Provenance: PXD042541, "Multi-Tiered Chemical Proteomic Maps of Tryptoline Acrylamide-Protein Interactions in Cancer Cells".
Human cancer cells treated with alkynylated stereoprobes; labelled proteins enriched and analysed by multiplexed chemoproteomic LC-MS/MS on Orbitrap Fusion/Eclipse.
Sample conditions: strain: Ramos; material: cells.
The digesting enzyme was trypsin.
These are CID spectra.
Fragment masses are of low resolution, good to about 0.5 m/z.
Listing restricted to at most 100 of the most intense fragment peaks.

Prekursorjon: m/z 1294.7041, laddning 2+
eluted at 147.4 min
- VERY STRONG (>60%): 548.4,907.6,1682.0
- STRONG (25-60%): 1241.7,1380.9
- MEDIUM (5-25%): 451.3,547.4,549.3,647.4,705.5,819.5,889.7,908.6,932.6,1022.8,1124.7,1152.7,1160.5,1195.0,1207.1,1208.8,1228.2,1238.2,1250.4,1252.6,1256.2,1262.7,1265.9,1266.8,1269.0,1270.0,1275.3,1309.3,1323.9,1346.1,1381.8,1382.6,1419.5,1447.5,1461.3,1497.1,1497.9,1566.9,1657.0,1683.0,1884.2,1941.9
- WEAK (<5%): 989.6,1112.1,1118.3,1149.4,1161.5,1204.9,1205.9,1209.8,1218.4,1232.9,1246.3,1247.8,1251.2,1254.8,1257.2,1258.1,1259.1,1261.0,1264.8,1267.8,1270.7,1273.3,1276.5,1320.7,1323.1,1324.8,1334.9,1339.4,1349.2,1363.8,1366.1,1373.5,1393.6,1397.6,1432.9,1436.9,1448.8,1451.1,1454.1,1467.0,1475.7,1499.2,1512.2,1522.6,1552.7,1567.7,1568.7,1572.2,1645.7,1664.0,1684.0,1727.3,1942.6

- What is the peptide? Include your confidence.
  (tmtpro)-LATDNIGYIDWDPYVPK(tmtpro) [0.99]

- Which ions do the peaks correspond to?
  451.3: y1 | 548.4: y2 | 549.3: y2 iso1 | 647.4: y3 | 705.5: b4 | 819.5: b5 | 889.7: y5-H2O | 907.6: y5 | 908.6: y5 iso1 | 932.6: b6 | 989.6: b7 | 1022.8: y6 | 1152.7: b8 | 1208.8: y7 | 1209.8: y7 iso1 | 1247.8: b9-H2O | 1265.9: b9 | 1266.8: b9 iso1 | 1323.9: y8 | 1324.8: y8 iso1 | 1363.8: b10-NH3 | 1380.9: b10 | 1381.8: b10 iso1 | 1436.9: y9 | 1566.9: b11 | 1567.7: b11 iso1 | 1657.0: y11 | 1664.0: b12-H2O | 1682.0: b12 | 1683.0: b12 iso1 | 1884.2: y13

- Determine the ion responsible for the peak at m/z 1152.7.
  mz=1152.7; ion=b8; description=the first 8 residues (LATDNIGY), charge 1+

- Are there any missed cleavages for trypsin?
  There are none.